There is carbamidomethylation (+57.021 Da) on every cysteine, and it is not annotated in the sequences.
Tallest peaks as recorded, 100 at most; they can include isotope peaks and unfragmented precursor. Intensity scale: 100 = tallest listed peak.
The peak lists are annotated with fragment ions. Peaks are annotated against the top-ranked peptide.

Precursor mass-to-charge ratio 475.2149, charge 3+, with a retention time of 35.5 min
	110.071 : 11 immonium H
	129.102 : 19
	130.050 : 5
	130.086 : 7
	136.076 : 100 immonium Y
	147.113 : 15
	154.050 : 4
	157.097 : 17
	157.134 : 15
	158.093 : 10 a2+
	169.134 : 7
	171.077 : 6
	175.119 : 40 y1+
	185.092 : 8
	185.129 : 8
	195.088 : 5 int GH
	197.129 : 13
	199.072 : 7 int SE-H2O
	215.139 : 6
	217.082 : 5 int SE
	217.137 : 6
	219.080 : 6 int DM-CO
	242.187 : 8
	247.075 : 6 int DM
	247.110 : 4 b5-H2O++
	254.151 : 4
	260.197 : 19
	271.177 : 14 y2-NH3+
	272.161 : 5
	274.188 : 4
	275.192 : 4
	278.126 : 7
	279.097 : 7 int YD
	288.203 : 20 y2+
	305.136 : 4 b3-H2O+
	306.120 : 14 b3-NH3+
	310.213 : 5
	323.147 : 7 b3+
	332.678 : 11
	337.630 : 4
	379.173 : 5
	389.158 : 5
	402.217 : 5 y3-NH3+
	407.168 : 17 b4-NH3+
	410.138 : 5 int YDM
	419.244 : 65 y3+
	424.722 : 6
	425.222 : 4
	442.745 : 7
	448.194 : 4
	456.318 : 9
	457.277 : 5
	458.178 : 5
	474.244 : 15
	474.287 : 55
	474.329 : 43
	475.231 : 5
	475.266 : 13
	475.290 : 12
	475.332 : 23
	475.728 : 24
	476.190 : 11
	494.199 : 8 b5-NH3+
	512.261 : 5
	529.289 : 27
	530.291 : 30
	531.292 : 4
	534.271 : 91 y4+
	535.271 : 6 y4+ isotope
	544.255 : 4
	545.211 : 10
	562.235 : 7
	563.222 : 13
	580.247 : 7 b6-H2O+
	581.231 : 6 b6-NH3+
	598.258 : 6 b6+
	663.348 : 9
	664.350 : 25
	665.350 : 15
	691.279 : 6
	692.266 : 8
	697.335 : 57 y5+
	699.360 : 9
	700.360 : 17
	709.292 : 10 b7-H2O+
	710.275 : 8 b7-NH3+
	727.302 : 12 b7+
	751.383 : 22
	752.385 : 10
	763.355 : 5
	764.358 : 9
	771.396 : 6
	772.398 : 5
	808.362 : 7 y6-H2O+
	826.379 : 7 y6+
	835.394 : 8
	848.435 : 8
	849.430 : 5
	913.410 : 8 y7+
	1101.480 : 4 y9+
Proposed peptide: QGHTSSEYDMLR 0.99
Modified residues: none | Chemical formula: C58H90N18O22S | Monoisotopic mass: 1422.6198 Da | Precursor mass error: +2.2 ppm | Protein match: Transcription initiation factor TFIID subunit 7-like (TAF7L, Q5H9L4) | Location: 311-322 | Species: Homo sapiens | Measured neutral mass: 1422.623 Da | Order not shown by the fragments: Q1-H3, T4-S5

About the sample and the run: The sample under study is from Homo sapiens. The sample: clinical group: histologically normal; time: adult; material: testis; extract: basic reversed-phase peptide fractionation; method: basic reversed-phase fractionation, LTQ Orbitrap Elite; fraction: 21. The digest was prepared with trypsin. Precursors were fragmented using HCD.